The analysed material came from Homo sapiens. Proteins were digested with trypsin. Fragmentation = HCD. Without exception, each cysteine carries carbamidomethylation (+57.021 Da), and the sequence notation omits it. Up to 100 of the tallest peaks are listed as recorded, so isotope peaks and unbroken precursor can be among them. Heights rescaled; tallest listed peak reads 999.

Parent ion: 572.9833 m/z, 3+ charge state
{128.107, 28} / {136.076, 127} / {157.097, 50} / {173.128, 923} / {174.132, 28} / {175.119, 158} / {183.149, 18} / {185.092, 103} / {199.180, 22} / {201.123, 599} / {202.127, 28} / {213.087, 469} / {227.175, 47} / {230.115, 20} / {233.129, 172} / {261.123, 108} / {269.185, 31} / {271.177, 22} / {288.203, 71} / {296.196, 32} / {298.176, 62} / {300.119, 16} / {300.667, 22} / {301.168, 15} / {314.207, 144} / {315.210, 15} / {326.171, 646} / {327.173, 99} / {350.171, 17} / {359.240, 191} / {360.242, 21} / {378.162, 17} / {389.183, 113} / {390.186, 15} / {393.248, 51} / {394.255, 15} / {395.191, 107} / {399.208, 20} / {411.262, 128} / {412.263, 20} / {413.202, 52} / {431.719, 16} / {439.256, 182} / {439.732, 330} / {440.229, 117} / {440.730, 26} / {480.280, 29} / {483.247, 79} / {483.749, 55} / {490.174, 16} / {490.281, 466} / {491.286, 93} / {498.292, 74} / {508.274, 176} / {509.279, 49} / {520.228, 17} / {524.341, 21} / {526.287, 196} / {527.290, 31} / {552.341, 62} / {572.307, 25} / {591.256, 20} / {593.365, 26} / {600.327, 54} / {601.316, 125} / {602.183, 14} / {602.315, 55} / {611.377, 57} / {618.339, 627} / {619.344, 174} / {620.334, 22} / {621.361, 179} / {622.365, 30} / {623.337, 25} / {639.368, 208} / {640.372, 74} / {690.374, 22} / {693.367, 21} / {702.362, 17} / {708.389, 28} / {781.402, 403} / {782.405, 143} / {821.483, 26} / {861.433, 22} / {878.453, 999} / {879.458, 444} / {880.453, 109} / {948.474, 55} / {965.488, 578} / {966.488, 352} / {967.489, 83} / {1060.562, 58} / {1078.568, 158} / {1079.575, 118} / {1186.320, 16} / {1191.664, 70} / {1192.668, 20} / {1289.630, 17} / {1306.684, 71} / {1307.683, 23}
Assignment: SILPDLLSPYQMAIR
Confidence: 99%
Mods: none
Formula: C78H129N19O22S
Precursor error: +0.0 ppm
Intensity explained: 93%
Backbone bonds with an ion: 13 of 14
From protein: Leucine-rich repeat-containing protein 27 (LRRC27, Q9C0I9)
Position in protein: 317-331
Species: Homo sapiens
Order not fixed by the main ion series: S1-I2
Marked peaks:
136.076 → immonium Y
157.097 → int. SP-CO
173.128 → a2
174.132 → a2 iso1
175.119 → y1
185.092 → int. SP
199.180 → int. IL-CO
201.123 → b2
202.127 → b2 iso1
213.087 → int. PD
227.175 → int. IL
233.129 → int. PY-CO
261.123 → int. PY
271.177 → y2-NH3
288.203 → y2
296.196 → b3-H2O
298.176 → int. LSP
314.207 → b3
315.210 → b3 iso1
326.171 → int. LPD
327.173 → int. LPD iso1
359.240 → y3
360.242 → y3 iso1
389.183 → int. PYQ
390.186 → int. PYQ iso1
393.248 → b4-H2O
394.255 → b4-H2O iso1
411.262 → b4
412.263 → b4 iso1
439.256 → int. ILPD
439.732 → y7²⁺
440.229 → y7²⁺ iso1
440.730 → y7²⁺ iso2
483.247 → y8²⁺
483.749 → y8²⁺ iso1
490.281 → y4
491.286 → y4 iso1
498.292 → a5
508.274 → b5-H2O
509.279 → b5-H2O iso1
526.287 → b5
527.290 → b5 iso1
591.256 → int. PYQMA
601.316 → y5-NH3
602.315 → y5-NH3 iso1
611.377 → a6
618.339 → y5
619.344 → y5 iso1
621.361 → b6-H2O
622.365 → b6-H2O iso1
623.337 → int. PDLLSP
639.368 → b6
640.372 → b6 iso1
693.367 → y12-H2O²⁺
781.402 → y6
782.405 → y6 iso1
821.483 → b8-H2O
861.433 → y7-NH3
878.453 → y7
879.458 → y7 iso1
965.488 → y8
966.488 → y8 iso1
967.489 → y8 iso2
1060.562 → y9-H2O
1078.568 → y9
1079.575 → y9 iso1
1191.664 → y10
1192.668 → y10 iso1
1306.684 → y11
1307.683 → y11 iso1